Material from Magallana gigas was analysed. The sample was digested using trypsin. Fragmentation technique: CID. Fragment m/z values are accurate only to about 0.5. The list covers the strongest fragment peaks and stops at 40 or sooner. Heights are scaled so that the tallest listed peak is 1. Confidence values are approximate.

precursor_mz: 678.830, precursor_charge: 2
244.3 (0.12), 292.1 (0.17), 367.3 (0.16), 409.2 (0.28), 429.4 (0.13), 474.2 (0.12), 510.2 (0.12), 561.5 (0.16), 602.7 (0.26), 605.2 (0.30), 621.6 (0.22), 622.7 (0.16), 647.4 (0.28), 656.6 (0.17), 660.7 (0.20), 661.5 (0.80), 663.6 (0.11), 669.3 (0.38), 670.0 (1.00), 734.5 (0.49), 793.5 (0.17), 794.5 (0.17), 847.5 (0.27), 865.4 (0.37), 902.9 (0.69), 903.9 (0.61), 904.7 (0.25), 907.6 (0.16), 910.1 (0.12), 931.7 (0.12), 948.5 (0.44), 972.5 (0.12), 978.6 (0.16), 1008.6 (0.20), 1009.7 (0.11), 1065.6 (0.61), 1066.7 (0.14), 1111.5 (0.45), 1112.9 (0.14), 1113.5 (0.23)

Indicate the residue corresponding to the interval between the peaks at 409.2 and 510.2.
Gap of 101.0 observed, consistent with residue mass 101.0 for threonine (T).

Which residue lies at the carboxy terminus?
Lysine, i.e. K.

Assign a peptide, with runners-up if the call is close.
* NMYTISFANAPK: 90%

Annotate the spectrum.
244.3 → y2
409.2 → b3
429.4 → y4
510.2 → b4
647.4 → y6
670.0 → precursor-H2O²⁺
734.5 → y7
847.5 → y8
948.5 → y9
1111.5 → y10
1113.5 → b10

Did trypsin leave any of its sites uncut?
None were missed.